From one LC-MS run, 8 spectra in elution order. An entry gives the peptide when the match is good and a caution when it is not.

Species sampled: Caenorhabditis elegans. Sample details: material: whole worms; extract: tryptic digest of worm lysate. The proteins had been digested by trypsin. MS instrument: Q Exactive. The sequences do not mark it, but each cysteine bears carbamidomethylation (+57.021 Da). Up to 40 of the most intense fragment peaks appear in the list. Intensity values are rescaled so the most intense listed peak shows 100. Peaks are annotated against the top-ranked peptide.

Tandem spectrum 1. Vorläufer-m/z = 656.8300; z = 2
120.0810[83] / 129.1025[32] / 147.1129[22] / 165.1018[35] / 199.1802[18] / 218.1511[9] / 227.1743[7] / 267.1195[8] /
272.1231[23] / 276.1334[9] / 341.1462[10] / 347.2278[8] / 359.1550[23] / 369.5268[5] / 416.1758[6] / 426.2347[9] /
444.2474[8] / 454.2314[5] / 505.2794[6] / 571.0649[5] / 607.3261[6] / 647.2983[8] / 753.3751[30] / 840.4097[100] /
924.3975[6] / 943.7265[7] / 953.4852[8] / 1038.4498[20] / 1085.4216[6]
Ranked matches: unknown

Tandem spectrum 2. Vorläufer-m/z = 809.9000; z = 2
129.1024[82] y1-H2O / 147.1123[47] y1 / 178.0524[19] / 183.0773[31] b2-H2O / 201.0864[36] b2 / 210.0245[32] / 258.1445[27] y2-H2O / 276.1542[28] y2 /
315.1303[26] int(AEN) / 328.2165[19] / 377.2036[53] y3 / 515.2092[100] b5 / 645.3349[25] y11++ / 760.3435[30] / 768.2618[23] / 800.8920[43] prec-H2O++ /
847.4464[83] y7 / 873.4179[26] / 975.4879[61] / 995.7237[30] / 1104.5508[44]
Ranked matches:
1) [+42.0106]-SAENAEKVEEITEK, probable
Backbone bonds with an ion: 7 of 13

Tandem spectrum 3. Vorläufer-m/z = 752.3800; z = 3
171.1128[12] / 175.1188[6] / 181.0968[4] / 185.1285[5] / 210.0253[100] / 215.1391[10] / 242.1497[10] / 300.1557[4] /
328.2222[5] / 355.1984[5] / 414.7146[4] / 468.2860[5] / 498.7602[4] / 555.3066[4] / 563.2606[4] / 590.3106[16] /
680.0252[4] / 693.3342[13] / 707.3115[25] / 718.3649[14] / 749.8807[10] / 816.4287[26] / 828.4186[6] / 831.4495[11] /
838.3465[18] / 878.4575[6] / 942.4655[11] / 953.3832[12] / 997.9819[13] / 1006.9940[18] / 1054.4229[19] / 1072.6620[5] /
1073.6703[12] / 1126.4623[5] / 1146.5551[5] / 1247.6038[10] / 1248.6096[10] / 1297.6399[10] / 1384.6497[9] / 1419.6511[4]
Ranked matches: unassigned
Part of the spectrum fits: GAIEESAVLHTEGELQGLNMR/3 at m/z 752.04, with y1 175.12, b3 242.15, y5 590.31, y6 718.36, y7 831.45, y10 1146.56, y11 1247.60

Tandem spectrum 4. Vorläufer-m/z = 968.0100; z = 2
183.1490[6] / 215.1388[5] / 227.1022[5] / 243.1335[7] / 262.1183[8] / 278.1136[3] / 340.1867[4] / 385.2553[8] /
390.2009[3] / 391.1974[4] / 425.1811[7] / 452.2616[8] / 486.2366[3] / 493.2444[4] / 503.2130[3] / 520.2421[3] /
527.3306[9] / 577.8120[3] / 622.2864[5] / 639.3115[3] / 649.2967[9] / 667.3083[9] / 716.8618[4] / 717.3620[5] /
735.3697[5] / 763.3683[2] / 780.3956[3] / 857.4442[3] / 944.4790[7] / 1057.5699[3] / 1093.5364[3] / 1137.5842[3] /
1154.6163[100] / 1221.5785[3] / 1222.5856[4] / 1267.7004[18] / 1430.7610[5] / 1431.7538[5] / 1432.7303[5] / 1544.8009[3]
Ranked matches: no peptide assigned
Part of the spectrum fits: ELFNYLPLSNTDAAPIR/2 at m/z 967.50, with b2 243.13, y3 385.26, b3 390.20, y5 527.33, b5 667.31, b6 780.40, y8 857.44, y9 944.48, y10 1057.57, y11 1154.62, y12 1267.70, y13 1430.76, y14 1544.80

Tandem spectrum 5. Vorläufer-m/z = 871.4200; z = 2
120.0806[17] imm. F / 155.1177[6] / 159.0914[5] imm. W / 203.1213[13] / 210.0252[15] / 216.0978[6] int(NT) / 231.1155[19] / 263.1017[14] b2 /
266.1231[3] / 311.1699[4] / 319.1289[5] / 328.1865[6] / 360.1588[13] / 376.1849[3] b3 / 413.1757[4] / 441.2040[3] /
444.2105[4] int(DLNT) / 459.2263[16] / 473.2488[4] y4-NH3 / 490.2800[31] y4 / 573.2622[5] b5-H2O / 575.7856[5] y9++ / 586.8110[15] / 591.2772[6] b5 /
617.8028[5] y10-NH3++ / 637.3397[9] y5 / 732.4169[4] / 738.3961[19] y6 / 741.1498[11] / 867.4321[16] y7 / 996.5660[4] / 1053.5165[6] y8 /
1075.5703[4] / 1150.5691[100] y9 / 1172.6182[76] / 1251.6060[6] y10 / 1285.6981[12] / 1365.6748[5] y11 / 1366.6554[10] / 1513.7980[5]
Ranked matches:
1) FDLNTPWETFPAFR picked at isotope +1, probable
Backbone bonds with an ion: 9 of 13

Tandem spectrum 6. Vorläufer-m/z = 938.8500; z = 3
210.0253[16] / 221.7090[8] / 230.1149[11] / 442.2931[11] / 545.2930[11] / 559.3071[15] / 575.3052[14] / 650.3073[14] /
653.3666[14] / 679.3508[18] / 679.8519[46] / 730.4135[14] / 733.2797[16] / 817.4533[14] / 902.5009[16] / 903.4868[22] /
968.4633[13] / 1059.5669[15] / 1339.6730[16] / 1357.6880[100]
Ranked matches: unassigned

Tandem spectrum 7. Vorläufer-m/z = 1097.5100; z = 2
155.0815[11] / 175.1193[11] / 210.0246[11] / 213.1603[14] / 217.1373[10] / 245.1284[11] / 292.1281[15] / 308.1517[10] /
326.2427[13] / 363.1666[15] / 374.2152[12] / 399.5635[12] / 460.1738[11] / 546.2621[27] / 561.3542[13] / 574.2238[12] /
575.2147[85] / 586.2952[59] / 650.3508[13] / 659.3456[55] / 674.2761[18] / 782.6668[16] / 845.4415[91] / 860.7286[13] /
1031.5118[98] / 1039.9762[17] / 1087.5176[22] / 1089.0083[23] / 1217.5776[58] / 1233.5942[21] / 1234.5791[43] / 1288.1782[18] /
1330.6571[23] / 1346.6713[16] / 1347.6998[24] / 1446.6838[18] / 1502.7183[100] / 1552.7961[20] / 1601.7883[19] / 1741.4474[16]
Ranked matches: no confident match

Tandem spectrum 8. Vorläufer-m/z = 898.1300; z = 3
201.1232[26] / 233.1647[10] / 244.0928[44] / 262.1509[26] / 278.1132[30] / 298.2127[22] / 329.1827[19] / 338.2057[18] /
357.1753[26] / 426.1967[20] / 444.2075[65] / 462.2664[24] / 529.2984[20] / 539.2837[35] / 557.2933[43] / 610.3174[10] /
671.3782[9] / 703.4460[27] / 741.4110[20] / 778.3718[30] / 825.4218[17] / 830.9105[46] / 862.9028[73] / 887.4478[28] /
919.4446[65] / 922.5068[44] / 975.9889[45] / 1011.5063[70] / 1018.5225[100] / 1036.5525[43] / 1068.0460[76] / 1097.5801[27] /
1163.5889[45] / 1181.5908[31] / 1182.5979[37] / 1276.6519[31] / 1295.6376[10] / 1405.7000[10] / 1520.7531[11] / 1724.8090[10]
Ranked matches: unassigned